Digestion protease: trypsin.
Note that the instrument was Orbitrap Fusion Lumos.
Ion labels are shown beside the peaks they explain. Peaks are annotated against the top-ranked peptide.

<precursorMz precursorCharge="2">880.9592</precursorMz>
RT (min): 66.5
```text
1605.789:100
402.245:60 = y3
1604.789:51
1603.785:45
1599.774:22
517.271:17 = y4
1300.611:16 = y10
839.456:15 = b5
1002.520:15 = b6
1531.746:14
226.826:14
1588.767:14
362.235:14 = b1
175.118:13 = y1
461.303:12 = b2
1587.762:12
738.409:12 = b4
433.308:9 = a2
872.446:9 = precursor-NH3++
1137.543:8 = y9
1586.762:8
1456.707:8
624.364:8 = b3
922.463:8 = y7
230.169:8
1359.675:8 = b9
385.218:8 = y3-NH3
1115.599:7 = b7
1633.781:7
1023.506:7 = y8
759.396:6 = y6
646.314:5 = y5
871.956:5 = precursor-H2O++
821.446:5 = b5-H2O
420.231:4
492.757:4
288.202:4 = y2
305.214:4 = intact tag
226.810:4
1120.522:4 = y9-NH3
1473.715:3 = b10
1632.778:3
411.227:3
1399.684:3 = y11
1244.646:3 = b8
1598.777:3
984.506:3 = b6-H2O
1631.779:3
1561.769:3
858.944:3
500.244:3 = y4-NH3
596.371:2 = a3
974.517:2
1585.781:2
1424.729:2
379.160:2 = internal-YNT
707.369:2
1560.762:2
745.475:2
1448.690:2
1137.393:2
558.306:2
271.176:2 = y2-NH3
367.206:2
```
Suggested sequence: (tmtpro)-GVYNTYIEDNLR (prob. 99%)
Modified residues: a TMTpro tag on the N-terminus | Formula: C72[13C]7H122N18[15N]2O25 | Monoisotopic mass: 1759.9066 Da | Mass error: -1.5 ppm | Share of listed intensity explained: 46% | Measured neutral mass: 1759.904 Da | Residues the ladder does not order: none